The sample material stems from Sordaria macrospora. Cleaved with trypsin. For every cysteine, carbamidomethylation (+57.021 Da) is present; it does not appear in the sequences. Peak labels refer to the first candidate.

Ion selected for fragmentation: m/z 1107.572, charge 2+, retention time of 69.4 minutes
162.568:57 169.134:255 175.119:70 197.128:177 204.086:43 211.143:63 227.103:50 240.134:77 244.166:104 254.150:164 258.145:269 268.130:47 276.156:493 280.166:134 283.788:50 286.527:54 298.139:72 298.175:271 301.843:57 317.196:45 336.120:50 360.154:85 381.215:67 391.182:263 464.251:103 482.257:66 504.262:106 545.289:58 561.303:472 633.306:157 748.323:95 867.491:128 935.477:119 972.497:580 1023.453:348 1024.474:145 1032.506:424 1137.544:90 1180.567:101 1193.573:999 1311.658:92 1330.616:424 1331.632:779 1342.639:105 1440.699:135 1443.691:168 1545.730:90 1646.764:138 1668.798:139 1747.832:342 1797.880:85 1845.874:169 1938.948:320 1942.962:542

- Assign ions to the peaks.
  y2 +EK = 276.156, y3 +D = 391.182, y4 +L = 504.262, y5 +E = 633.306, y6 +D = 748.323, y9 +GAF = 1023.453, y11 +GL = 1193.573, y12 +H = 1330.616, y13 +L = 1443.691, y17 = 1845.874, y18 +P = 1942.962, b19 = 1938.948, y2-H2O = 258.145, b3-H2O = 254.150, a3 = 244.166, internal PV-CO = 169.134, internal PV = 197.128, internal IP = 211.143, internal SIP = 298.175

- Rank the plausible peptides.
  1. ASIPVTTTLHGLGAFDELDEK [0.99]

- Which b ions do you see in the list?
  b19.

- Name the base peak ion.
  The peak at m/z 1193.573 comes from y11, that is, the last 11 residues (GLGAFDELDEK), charge 1+.